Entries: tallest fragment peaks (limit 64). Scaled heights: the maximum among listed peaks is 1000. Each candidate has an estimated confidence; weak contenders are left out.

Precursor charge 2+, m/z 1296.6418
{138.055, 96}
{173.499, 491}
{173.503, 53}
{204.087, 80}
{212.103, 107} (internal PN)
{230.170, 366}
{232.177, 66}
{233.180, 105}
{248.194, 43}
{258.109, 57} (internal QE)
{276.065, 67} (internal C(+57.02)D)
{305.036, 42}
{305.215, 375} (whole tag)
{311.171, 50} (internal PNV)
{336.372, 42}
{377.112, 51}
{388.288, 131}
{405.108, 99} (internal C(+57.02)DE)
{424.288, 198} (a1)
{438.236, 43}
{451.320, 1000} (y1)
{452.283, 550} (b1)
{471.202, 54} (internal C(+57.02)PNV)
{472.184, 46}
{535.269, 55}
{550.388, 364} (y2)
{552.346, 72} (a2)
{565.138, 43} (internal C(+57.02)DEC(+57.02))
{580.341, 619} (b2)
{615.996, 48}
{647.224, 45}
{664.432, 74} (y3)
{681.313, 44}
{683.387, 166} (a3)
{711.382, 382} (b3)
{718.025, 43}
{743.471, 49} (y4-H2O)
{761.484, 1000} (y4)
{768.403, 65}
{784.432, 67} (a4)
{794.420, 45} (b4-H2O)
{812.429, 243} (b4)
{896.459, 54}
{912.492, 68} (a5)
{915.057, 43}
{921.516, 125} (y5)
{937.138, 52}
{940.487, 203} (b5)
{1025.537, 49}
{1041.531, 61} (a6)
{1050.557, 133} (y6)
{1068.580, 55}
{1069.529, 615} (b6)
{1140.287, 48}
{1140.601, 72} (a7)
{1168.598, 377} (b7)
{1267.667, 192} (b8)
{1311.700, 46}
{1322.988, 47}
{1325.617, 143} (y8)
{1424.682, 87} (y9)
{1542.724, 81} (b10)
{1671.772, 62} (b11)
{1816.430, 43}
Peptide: (+304.21)-FQMTQEVVC(+57.02)DEC(+57.02)PNVK(+304.21)
Match probability: 99%
Other possibilities: none in contention
PTMs: a TMTpro tag on the N-terminus, carbamidomethylation on C9, carbamidomethylation on C12 and a TMTpro tag on K16
Error: +0.4 ppm
Matched intensity: 77%
Backbone bonds with an ion: 14 of 15
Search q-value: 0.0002
Protein match: DnaJ homolog subfamily B member 11 (Dnajb11, Q6TUG0)

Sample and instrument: The sample was taken from Rattus norvegicus. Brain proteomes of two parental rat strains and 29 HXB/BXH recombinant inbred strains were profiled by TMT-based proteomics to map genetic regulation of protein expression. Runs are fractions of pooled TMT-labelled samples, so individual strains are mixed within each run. The sample: material: whole brain. The proteins underwent trypsin digestion. The instrument in this experiment was Orbitrap Fusion; ions were fragmented by HCD.